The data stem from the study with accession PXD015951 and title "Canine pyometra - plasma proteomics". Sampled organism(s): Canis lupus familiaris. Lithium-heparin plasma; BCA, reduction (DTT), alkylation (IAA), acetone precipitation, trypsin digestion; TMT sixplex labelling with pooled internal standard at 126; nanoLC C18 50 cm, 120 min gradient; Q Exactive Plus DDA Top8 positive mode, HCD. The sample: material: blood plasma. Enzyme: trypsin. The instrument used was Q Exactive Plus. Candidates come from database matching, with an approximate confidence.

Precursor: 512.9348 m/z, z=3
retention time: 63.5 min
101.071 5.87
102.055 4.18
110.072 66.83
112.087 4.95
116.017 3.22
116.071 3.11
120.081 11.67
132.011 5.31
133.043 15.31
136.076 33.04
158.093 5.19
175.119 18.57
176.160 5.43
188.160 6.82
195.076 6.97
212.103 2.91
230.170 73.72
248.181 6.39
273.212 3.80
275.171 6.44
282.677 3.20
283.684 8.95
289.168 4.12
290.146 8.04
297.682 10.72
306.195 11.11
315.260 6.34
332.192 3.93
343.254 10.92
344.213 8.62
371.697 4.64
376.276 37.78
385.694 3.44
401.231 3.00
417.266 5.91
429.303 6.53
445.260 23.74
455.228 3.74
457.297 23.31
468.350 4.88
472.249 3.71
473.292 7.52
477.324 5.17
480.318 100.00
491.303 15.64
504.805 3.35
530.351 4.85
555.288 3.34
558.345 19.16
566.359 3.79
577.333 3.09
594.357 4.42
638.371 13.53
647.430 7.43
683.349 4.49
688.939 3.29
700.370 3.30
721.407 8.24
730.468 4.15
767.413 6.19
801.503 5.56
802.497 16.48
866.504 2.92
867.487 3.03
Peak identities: 376.276 (y1), 491.303 (y2), 638.371 (y3), 767.413 (y4), 343.254 (b1), 457.297 (b2), 385.694 (b4++), 473.292 (y2-H2O), 315.260 (a1), 429.303 (a2), 102.055 (E immonium), 110.072 (H immonium), 120.081 (F immonium), 133.043 (C(cam) immonium), 230.170 (intact tag)
Proposed peptide: [TMT6plex]-INH[Oxidation]C[Carbamidomethyl]EFDK[TMT6plex]
Match probability: 0.60
Measured neutral mass: 1535.783 Da